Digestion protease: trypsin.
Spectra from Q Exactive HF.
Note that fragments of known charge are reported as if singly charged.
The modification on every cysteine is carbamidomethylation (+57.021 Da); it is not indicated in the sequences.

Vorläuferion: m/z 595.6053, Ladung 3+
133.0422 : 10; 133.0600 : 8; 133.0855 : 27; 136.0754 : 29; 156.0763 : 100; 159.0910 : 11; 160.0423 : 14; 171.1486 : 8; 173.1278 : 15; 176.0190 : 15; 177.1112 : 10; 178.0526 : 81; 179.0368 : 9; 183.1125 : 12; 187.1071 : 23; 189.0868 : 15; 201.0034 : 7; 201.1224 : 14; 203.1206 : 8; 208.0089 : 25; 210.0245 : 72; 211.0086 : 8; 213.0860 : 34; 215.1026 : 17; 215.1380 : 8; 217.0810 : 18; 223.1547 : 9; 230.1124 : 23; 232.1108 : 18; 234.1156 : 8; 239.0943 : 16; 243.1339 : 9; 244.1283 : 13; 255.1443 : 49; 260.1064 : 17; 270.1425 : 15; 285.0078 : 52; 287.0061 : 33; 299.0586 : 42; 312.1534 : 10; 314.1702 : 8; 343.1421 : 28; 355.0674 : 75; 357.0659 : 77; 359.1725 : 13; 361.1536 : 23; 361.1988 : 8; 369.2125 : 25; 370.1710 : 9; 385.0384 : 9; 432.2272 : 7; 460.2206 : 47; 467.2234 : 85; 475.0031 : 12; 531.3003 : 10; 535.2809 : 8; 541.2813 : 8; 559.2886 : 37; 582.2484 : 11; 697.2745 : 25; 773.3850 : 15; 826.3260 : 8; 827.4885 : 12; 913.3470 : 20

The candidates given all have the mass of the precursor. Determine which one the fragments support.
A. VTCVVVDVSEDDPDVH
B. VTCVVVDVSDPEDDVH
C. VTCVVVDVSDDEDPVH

A
The b and y ions that match come to 14 for A, 10 for B and 11 for C.

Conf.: 0.99
Fragment annotation:
156.08 y1
467.22 y4
255.14 y2
460.22 b4
559.29 b5
343.14 b3-H2O
697.27 y6
361.15 b3
913.35 y8
173.13 a2
773.39 b7
201.12 b2
359.17 int CVV
183.11 b2-H2O
582.25 y5
312.15 int PDV
133.04 Imm-C(cam)
370.17 y3
314.17 int VVD
234.12 y4^2+
541.28 b5-H2O
826.33 y7
432.23 a4